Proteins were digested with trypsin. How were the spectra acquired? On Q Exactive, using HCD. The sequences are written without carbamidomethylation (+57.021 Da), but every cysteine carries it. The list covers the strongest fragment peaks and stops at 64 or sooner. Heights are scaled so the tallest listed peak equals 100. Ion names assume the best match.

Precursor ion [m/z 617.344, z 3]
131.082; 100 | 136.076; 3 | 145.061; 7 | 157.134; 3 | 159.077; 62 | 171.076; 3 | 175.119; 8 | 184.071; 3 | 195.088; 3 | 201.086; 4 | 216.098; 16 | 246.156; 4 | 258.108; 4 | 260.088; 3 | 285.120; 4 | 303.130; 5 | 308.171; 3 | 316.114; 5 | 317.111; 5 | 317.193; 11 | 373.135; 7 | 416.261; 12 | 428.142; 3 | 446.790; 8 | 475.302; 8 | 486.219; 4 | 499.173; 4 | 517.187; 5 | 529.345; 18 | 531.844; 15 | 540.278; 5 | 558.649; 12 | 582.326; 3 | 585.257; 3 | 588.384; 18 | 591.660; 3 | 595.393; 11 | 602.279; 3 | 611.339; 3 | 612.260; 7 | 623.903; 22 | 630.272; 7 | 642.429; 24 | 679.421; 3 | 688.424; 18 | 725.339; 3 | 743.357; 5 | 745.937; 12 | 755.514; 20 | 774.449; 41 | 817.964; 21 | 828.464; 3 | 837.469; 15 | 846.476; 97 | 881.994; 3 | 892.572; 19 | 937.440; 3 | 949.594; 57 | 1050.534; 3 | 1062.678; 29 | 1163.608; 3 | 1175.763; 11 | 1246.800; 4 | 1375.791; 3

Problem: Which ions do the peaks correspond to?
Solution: y1 at 175.119; y2 at 246.156; y3 at 317.193; y4 at 416.261; y5 at 529.345; y6 at 642.429; y7 at 755.514; y8 at 892.572; y8^2 at 446.790; y9 at 949.594; y9^2 at 475.302; y10 at 1062.678; y10^2 at 531.844; y11 at 1175.763; y11^2 at 588.384; y12 at 1246.800; y12^2 at 623.903; y13^2 at 688.424; y14^2 at 745.937; y15^2 at 774.449; y16^2 at 817.964; y17^2 at 846.476; y18^2 at 881.994; b2 at 159.077; b3 at 216.098; b4 at 303.130; y13-H2O^2 at 679.421; y17-H2O^2 at 837.469; b4-H2O at 285.120; a2 at 131.082; parent-H2O^3 at 611.339; GS internal at 145.061; GH internal at 195.088; EA internal at 201.086; SGD internal at 260.088; LGH internal at 308.171; DEA internal at 316.114; GSGD internal at 317.111; GDEA internal at 373.135

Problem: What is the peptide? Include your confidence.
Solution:
  SAGSGDEALLGHLLLVAAR (99%)

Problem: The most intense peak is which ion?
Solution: That peak, m/z 131.082, is a2: the first 2 residues (SA), charge 1+, minus CO.